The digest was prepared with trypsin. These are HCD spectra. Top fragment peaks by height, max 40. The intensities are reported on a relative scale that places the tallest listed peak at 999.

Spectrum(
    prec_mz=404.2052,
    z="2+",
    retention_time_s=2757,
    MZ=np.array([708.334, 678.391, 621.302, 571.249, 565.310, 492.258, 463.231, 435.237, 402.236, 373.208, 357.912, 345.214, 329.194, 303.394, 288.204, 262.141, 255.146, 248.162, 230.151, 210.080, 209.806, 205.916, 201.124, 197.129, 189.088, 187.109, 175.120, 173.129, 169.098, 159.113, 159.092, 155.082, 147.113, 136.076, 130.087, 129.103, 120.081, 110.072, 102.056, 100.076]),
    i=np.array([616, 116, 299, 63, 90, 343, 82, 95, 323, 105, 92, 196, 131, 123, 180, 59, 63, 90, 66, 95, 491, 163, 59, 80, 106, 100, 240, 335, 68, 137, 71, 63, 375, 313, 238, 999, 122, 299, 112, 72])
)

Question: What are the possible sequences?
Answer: VSEYGPR [almost certain]

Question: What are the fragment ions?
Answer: Imm-E = 102.056, Imm-Y = 136.076, a_2 = 159.113, b_2-H2O = 169.098, y_1 = 175.120, b_2 = 187.109, y_2-NH3 = 255.146, y_3 = 329.194, y_4 = 492.258, y_5 = 621.302, y_6 = 708.334

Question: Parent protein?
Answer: RE71283p (CG13390-RA, Q8SXX3), residues 187 to 193 (not unique: other genes encoding it, 1).

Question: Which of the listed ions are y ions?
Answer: y1, y3, y4, y5 and y6.

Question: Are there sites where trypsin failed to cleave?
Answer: Missed sites: 0.

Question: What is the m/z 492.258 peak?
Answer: The peak at m/z 492.258 comes from y_4, that is, the last 4 residues (YGPR), charge 1+.